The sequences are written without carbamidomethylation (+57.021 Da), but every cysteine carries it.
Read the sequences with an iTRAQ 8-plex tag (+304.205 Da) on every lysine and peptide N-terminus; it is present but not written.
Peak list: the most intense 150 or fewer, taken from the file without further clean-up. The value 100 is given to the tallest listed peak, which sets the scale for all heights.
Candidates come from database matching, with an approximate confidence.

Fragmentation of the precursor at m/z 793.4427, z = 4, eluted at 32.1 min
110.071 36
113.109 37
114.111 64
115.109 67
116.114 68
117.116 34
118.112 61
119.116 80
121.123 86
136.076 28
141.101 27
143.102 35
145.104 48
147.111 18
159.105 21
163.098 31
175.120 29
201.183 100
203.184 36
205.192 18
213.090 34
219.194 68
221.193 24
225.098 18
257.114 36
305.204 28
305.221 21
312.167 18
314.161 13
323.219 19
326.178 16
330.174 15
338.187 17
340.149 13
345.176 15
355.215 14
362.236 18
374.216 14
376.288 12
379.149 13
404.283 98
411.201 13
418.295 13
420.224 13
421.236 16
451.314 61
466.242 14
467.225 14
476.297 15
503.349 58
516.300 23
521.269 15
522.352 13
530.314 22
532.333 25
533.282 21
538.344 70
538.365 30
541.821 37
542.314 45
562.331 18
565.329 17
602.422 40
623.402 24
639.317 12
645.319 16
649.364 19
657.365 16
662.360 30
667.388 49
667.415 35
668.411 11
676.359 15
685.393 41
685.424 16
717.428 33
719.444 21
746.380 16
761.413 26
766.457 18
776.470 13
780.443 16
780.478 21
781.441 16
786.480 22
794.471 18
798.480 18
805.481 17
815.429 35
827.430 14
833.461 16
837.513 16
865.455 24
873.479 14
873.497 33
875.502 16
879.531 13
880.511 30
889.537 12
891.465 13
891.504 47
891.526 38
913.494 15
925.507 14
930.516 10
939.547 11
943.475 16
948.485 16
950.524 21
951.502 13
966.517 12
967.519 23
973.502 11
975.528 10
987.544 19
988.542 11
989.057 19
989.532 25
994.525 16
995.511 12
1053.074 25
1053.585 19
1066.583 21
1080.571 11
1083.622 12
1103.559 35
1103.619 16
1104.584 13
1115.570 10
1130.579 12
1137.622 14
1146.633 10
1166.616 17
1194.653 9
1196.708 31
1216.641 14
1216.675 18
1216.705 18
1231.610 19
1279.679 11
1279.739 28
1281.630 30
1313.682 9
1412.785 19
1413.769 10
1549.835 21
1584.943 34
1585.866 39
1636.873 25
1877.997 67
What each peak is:
451.314,y1 +K
538.344,y2 +S
667.388,y3 +E
766.457,y4 +V
880.511,y5 +N
967.519,y6 +S
1066.583,y7 +V
1194.653,y8 +Q
404.283,b1 +V
503.349,b2 +V
602.422,b3 +V
717.428,b4 +D
891.504,b6 +SS
1216.675,b9 +PDL
1412.785,b11 +PV
1549.835,b12 +H
1636.873,b13 +S
875.502,b14^2 +I
1877.997,b15 +Q
989.057,b16^2 +V
1053.074,b17^2 +Q
950.524,y6-NH3
786.480,b5-H2O
873.497,b6-H2O
930.516,b15-H2O^2
1137.622,b19-NH3^2
376.288,a1
1585.866,p^2
662.360,PVHSIQ internal
110.071,imm(H)
113.109,reporter
114.111,reporter
115.109,reporter
116.114,reporter
117.116,reporter
118.112,reporter
119.116,reporter
Likeliest peptide: VVVDSSPDLPVHSIQVQVSNVESK [0.99]
Mods: only the fixed ones | Calculated monoisotopic mass: 3169.7444 Da | Precursor error: -0.9 ppm | Cleavages seen: 19 of 23 | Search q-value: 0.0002 | Protein match: D-3-phosphoglycerate dehydrogenase (Ahy_B04g068939, A0A444ZB77) | Residues: 494-517 | Organism: Arachis hypogaea | Precursor neutral mass: 3169.742 Da | Residues the ladder does not order: P7-L9, P10-V11

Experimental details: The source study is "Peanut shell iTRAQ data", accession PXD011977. Sample species: Arachis hypogaea. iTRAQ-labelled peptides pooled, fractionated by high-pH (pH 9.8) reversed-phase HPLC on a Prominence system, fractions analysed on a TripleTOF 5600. The sample: run type: fraction series; material: shell; extract: high-pH reversed-phase peptide fraction; itraq channels: mixed treatment conditions. Enzymatic digestion was performed using trypsin. Acquisition was done on TripleTOF 5600.